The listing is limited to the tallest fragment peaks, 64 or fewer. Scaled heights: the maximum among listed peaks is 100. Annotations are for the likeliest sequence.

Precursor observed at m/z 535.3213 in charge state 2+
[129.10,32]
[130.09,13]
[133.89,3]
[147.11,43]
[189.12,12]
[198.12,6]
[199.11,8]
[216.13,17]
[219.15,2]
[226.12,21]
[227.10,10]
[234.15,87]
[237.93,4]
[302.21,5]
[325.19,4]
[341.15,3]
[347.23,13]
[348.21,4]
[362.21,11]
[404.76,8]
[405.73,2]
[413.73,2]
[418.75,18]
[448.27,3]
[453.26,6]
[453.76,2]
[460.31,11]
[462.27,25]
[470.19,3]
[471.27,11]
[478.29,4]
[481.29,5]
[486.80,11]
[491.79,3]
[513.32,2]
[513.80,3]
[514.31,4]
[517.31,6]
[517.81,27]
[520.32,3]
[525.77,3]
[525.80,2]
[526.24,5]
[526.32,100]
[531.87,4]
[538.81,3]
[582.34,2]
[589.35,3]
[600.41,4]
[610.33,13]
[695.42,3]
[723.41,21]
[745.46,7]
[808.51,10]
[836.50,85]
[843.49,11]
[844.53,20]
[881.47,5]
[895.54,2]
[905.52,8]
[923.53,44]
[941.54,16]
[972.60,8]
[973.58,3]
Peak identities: {"y(1) +K": 147.11, "y(2) +S": 234.15, "y(3) +L": 347.23, "y(4) +L": 460.31, "y(5) +E": 589.35, "y(6) +R": 745.46, "y(7) +V": 844.53, "y(8)++ +Q": 486.80, "b(2) +PQ": 226.12, "b(3) +V": 325.19, "b(4) +R": 481.29, "b(5) +E": 610.33, "b(6) +L": 723.41, "b(6)++": 362.21, "b(7) +L": 836.50, "b(7)++": 418.75, "b(8) +S": 923.53, "b(8)++": 462.27, "y(1)-H2O": 129.10, "y(1)-NH3": 130.09, "y(2)-H2O": 216.13, "y(8)-NH3++": 478.29, "b(8)-H2O": 905.52, "b(8)-H2O++": 453.26, "b(8)-NH3++": 453.76, "a(2)": 198.12, "a(5)": 582.34, "a(6)": 695.42, "a(7)": 808.51, "a(8)": 895.54, "p-H2O++": 526.32}
Matches:
1. PQVRELLSK | 99%
Chemical formula: C47H84N14O14 | Precursor mass error: -1.0 ppm | Bonds covered: 8 of 8 | Precursor neutral mass: 1068.628 Da | Order taken from the database: none

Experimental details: Sample conditions: run type: standard. Peptide fragmentation: HCD. Origin: chemical peptide synthesis.